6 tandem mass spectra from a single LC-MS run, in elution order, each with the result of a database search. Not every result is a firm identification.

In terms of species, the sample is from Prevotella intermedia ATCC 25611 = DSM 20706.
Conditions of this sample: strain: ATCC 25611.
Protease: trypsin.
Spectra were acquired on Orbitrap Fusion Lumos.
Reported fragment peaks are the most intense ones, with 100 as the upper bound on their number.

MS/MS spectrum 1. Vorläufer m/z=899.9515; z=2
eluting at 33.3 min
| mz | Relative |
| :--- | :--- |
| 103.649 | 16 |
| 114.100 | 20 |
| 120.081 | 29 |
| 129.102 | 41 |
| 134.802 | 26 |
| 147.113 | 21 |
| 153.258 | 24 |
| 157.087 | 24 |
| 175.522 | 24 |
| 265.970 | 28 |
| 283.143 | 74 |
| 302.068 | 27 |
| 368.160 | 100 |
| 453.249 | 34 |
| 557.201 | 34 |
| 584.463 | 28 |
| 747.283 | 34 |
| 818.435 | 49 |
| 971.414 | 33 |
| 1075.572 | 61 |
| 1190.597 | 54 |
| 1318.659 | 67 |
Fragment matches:
147.11	y1 +K
818.44	y8
1075.57	y11 +GTV
1190.60	y12 +D
1318.66	y14 +GA
368.16	b3 +FYG
129.10	y1-H2O
283.14	a2
120.08	imm. F
Ranked matches: {"FYGLGADGTVGANKN[Deamidated]SVK": "45%", "FYGLGADGTVGAN[Deamidated]KNSVK": "40%"}
These differ only in where the modification sits.

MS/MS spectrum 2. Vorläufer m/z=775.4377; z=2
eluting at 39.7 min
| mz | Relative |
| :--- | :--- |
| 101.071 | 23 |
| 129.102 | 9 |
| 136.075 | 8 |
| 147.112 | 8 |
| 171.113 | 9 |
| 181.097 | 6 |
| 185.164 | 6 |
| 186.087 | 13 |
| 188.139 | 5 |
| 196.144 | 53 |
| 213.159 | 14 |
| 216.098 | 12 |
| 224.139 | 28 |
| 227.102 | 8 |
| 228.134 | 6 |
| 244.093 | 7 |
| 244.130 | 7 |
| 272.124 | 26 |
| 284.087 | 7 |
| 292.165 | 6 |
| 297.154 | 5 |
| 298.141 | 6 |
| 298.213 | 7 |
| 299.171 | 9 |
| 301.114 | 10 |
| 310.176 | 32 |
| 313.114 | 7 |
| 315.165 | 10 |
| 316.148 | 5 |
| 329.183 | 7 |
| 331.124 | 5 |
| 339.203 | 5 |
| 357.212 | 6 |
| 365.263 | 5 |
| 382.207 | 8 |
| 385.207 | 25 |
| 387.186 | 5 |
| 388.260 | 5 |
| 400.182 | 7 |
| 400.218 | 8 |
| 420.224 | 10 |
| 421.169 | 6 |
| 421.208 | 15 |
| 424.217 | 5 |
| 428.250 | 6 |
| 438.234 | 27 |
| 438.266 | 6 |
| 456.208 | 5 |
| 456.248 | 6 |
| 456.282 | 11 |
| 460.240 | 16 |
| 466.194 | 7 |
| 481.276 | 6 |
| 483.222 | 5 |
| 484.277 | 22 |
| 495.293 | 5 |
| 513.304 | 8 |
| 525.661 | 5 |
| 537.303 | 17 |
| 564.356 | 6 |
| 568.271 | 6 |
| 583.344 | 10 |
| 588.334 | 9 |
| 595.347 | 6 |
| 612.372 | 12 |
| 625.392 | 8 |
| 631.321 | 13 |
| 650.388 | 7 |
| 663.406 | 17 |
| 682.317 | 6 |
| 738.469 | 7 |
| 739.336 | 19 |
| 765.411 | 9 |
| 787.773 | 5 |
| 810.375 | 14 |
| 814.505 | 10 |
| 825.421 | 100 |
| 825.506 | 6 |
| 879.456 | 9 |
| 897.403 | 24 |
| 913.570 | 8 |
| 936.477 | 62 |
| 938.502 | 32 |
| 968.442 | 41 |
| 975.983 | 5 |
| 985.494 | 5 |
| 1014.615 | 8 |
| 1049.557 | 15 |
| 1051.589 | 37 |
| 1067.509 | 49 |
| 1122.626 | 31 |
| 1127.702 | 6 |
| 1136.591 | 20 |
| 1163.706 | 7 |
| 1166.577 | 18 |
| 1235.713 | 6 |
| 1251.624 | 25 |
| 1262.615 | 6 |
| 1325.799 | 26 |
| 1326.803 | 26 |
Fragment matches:
387.19	y4
825.42	y8
938.50	y9 +L
1051.59	y10 +L
1122.63	y11 +A
1235.71	y12 +L
315.17	b3 +VSQ
428.25	b4 +L
612.37	b6 +AL
272.12	y3-H2O
297.15	b3-H2O
298.14	b3-NH3
481.28	b5-H2O
595.35	b6-NH3
298.21	LAL internal
329.18	SQL internal
339.20	LPQ internal
400.22	SQLA internal
101.07	imm. Q
Ranked matches: {"VSQLALLPQGRPEAA": "90%"}
Elemental formula: C68H116N20O21
Monoisotopic mass: 1548.8624 Da
Bonds covered: 6 of 14
Termini: one end was not made by the enzyme

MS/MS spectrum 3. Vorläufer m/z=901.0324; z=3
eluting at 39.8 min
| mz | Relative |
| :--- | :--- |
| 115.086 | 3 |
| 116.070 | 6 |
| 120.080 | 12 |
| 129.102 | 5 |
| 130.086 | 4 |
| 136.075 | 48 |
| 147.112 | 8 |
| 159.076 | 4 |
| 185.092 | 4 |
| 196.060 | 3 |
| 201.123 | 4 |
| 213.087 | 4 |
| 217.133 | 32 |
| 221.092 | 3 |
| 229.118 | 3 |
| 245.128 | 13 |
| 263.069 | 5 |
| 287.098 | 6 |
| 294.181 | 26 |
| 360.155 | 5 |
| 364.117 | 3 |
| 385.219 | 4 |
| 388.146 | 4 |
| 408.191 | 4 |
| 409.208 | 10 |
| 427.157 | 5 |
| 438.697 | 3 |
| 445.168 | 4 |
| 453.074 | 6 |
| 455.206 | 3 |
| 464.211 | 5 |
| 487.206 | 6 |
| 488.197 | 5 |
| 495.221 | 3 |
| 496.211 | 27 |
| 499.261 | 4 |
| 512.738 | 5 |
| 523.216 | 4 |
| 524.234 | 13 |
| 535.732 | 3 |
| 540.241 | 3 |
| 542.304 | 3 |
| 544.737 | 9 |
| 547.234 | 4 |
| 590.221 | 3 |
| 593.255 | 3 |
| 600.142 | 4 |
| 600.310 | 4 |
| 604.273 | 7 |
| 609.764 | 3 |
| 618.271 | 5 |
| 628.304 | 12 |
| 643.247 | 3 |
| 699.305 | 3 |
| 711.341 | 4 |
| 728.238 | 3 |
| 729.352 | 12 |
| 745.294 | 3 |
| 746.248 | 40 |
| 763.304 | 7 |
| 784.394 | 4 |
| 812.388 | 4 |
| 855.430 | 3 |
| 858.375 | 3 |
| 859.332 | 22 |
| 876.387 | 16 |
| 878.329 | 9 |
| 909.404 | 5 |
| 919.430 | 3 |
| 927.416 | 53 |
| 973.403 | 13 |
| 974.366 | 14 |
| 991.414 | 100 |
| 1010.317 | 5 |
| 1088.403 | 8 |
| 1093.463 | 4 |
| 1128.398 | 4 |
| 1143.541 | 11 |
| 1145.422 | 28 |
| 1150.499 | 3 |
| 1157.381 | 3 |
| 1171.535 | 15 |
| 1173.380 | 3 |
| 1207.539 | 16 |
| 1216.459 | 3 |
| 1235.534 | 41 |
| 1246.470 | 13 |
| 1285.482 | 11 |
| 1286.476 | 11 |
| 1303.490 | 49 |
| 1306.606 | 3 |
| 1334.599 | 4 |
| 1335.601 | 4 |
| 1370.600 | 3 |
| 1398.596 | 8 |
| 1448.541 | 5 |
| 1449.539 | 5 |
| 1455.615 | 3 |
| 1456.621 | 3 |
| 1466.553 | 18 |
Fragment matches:
147.11	y1 +K
294.18	y2 +F
409.21	y3 +D
524.23	y4 +D
746.25	y5 +C[Cysteinyl]
859.33	y6 +I
974.37	y7 +D
1088.40	y8 +N
1145.42	y9 +G
1246.47	y10 +T
1303.49	y11 +G
1466.55	y12 +Y
229.12	b2 +ID
385.22	b3 +R
499.26	b4 +N
628.30	b5 +E
729.35	b6 +T
876.39	b7 +M[Oxidation]
438.70	b7++
991.41	b8 +D
496.21	b8++
544.74	b9++ +P
1235.53	b10 +F
618.27	b10++
1398.60	b11 +Y
1455.62	b12 +G
129.10	y1-H2O
130.09	y1-NH3
728.24	y5-H2O
1128.40	y9-NH3
1285.48	y11-H2O
1286.48	y11-NH3
643.25	y11-H2O++
1448.54	y12-H2O
1449.54	y12-NH3
711.34	b6-H2O
812.39	b7-CH4SO
858.38	b7-H2O
927.42	b8-CH4SO
973.40	b8-H2O
487.21	b8-H2O++
535.73	b9-H2O++
1171.54	b10-CH4SO
1334.60	b11-CH4SO
201.12	a2
600.31	a5
1207.54	a10
1370.60	a11
159.08	GT internal
185.09	DP-CO internal
213.09	DP internal
217.13	PF-CO internal
221.09	YG internal
245.13	PF internal
263.07	M[Oxidation]D internal
287.10	GND internal
360.16	DPF internal
364.12	TM[Oxidation]D internal
388.15	TGND internal
408.19	PFY internal
453.07	C[Cysteinyl]DD internal
523.22	DPFY internal
600.14	C[Cysteinyl]DDF internal
120.08	imm. F
136.08	imm. Y
1335.60	b11-CH4SO 13C
1456.62	b12 13C
Ranked matches: {"IDRNETM[Oxidation]DPFYGTGNDIC[Cysteinyl]DDFK": "90%"}
Elemental formula: C112H165N29O43S3
Monoisotopic mass: 2700.0778 Da
Bonds covered: 20 of 21

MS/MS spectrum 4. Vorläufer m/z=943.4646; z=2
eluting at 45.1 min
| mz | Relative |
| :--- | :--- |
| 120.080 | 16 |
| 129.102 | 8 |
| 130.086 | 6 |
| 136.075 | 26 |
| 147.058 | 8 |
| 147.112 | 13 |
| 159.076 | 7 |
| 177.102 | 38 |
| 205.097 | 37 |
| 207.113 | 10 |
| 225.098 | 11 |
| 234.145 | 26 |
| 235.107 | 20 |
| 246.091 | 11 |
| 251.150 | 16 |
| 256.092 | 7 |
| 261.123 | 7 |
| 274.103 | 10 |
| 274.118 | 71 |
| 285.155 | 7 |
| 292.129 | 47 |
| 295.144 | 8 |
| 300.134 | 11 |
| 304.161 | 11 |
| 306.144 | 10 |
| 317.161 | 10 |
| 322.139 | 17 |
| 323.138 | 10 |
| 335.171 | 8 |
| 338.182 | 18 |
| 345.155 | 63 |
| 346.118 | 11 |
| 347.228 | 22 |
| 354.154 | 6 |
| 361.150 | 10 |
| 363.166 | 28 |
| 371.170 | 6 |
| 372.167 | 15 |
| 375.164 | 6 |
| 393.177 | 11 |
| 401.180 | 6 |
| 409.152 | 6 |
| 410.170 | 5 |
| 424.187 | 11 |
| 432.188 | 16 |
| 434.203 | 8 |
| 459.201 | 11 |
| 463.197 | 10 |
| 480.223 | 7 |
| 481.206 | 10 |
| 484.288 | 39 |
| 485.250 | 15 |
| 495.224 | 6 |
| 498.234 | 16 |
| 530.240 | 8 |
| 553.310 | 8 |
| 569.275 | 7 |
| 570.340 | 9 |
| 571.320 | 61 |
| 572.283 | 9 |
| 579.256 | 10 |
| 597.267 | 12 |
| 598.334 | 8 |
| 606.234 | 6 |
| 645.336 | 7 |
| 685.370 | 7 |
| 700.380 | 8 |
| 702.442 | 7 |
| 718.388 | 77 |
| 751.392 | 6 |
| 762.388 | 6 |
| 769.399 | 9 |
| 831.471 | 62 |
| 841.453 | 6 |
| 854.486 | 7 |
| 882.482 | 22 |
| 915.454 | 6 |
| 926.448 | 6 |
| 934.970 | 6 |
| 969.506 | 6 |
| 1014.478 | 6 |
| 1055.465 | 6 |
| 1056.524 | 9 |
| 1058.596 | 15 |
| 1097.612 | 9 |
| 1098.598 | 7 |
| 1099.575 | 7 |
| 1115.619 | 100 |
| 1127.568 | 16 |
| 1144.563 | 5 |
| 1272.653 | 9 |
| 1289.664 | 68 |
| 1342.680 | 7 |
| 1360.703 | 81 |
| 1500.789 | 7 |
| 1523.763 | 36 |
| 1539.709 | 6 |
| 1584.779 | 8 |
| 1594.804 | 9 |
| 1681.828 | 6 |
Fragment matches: -
Ranked matches: none found

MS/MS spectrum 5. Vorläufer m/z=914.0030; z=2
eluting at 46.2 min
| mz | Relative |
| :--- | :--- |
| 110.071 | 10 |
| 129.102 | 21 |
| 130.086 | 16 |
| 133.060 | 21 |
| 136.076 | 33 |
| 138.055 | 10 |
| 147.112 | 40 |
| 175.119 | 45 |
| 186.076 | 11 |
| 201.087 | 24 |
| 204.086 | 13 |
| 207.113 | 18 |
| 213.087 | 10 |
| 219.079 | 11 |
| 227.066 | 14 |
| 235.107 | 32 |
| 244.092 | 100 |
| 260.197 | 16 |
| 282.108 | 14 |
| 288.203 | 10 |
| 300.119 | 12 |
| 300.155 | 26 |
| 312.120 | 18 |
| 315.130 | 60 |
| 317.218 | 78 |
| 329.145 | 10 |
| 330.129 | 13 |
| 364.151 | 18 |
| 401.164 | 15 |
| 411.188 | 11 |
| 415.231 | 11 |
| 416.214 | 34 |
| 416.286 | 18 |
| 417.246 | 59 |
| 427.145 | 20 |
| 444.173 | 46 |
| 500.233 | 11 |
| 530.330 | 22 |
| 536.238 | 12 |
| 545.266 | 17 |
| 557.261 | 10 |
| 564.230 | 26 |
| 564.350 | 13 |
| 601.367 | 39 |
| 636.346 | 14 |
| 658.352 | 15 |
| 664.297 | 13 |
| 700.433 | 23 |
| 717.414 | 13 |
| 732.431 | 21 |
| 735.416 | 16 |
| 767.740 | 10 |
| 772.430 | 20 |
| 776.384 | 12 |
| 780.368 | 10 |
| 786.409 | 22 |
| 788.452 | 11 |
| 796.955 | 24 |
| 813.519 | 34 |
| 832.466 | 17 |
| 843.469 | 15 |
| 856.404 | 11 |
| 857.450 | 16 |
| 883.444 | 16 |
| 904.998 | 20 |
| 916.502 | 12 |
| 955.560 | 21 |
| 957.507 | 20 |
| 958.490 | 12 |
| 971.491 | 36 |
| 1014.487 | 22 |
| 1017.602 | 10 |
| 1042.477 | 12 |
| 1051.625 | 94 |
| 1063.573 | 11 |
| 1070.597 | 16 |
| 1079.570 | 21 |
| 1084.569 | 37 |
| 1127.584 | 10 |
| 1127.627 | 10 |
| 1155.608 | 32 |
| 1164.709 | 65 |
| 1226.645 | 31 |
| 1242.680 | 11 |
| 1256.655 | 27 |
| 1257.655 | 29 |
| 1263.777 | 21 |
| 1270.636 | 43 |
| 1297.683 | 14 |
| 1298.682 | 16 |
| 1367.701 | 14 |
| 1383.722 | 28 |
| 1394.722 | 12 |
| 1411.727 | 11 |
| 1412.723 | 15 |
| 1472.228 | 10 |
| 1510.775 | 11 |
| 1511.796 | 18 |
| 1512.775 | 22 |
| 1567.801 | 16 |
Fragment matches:
147.11	y1 +K
260.20	y2 +L
317.22	y3 +G
416.29	y4 +V
530.33	y5 +N
601.37	y6 +A
700.43	y7 +V
813.52	y8 +L
1051.63	y10 +HT
1164.71	y11 +L
1263.78	y12 +V
732.43	y14++ +GE[Methyl]
796.96	y15++ +E
832.47	y16++ +A
235.11	b2 +YA
364.15	b3 +E
564.23	b5 +GE[Methyl]
776.38	b7 +VL
1014.49	b9 +HT
1226.65	b11 +LV
1297.68	b12 +A
1411.73	b13 +N
1567.80	b15 +VG
129.10	y1-H2O
130.09	y1-NH3
207.11	a2
536.24	a5
1383.72	a13
905.00	p-H2O++
300.16	GE[Methyl]V internal
312.12	EGE[Methyl]-H2O internal
330.13	EGE[Methyl] internal
401.16	AEGE[Methyl] internal
110.07	imm. H
136.08	imm. Y
1298.68	b12 13C
1412.72	b13 13C
Ranked matches: {"YAEGE[Methyl]VLHTLVANVGLK": "90%"}
Elemental formula: C83H135N21O25
Monoisotopic mass: 1825.9938 Da
Bonds covered: 14 of 16

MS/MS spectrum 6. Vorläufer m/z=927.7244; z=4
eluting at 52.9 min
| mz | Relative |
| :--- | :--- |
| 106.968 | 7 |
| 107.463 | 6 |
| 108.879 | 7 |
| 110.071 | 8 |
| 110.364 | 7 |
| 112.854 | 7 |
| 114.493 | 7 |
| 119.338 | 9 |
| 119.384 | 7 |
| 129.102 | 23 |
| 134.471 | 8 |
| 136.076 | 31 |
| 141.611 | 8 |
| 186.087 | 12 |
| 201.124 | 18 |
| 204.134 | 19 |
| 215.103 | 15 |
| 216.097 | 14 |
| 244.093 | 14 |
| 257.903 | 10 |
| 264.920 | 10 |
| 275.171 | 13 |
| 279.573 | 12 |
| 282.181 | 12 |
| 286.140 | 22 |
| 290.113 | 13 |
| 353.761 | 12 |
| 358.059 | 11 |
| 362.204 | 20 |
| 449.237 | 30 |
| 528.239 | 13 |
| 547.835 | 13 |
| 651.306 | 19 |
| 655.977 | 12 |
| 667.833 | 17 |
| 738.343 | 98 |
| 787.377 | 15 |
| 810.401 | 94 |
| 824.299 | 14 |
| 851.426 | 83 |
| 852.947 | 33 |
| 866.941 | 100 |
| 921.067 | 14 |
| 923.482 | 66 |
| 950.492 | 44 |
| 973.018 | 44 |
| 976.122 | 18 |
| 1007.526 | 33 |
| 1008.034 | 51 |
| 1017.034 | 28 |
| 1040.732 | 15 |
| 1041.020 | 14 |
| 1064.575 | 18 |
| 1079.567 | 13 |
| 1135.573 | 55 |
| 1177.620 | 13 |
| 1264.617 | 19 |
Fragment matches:
204.13	y2 +GK
275.17	y3 +A
362.20	y4 +S
449.24	y5 +S
651.31	y6 +W[Oxidation]
738.34	y7 +S
851.43	y8 +I
950.49	y9 +V
1135.57	y11 +GQ
1264.62	y12 +E
215.10	b2 +VD
286.14	b3 +A
810.40	b15++
866.94	b16++ +I
923.48	b17++ +I
973.02	b18++ +V
129.10	y1-H2O
1007.53	b19-H2O++
186.09	GQ internal
201.12	SL internal
216.10	SAG internal
244.09	NE internal
290.11	SW[Oxidation] internal
110.07	imm. H
1008.03	b19-H2O++ 13C
Ranked matches: {"VDALGQLHVHSSFNNIIVSLANNEGQVISW[Oxidation]SSAGK": "40%"}